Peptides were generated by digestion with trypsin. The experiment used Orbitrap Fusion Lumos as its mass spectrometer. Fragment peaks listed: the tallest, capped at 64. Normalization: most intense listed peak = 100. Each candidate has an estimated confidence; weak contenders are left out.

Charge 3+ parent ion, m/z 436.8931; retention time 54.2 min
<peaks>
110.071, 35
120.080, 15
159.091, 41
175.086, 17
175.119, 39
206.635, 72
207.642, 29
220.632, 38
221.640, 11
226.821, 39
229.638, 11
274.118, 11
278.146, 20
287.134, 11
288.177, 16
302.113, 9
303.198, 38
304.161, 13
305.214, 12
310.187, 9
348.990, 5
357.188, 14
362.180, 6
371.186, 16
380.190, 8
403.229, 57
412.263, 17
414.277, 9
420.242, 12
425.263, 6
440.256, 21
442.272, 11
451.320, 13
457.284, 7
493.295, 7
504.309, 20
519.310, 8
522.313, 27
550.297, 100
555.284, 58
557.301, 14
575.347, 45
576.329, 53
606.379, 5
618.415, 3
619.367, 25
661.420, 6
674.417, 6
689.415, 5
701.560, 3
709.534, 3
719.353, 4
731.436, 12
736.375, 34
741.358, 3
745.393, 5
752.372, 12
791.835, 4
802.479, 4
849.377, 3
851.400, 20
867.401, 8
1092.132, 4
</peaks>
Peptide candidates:
#1 (+304.21)-HDW(+15.99)FVER (probable, 90%)
Modified residues: a TMTpro tag on the N-terminus and oxidation on W3
Formula: C54[13C]7H86N14[15N]2O16
Calculated mass: 1307.6583 Da
Matched intensity: 35%
Measured neutral mass: 1307.657 Da
Order not shown by the fragments: none
Matched peaks: {"immonium H": 110.071, "immonium F": 120.080, "immonium W": 159.091, "y1": 175.119, "b1++": 221.640, "y2-NH3": 287.134, "y2": 304.161, "intact tag": 305.214, "b3-H2O++": 371.186, "b3++": 380.190, "y3": 403.229, "a1": 414.277, "b1": 442.272, "y4": 550.297, "b2": 557.301, "b3-H2O": 741.358, "y5": 752.372, "y6": 867.401}